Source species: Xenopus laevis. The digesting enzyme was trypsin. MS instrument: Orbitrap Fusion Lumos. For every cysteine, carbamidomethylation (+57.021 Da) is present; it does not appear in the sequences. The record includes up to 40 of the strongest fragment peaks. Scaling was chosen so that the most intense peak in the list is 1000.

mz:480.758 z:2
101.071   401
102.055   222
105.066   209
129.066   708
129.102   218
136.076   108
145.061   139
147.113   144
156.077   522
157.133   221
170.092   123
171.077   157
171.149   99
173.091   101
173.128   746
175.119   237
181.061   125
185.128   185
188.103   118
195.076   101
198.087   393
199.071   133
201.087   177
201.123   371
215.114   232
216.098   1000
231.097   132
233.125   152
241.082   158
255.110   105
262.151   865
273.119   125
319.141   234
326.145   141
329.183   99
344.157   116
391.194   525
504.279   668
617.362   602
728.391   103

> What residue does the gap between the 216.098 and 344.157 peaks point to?
Gap: 128.059 | Match: glutamine (Q) | Residue mass: 128.059

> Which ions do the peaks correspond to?
101.071: a(2), 102.055: immonium E, 129.066: b(2), 145.061: int. GS, 175.119: y(1), 188.103: a(3), 198.087: b(3)-H2O, 216.098: b(3), 255.110: int. GSQ-H2O, 262.151: y(2), 273.119: int. GSQ, 326.145: b(4)-H2O, 329.183: int. SQL, 344.157: b(4), 391.194: y(3), 504.279: y(4), 617.362: y(5), 728.391: y(6)-NH3

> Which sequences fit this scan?
- AGSQLLESR (confident, 99%)

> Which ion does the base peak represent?
Identity of m/z 216.098: b(3) - the first 3 residues (AGS), charge 1+.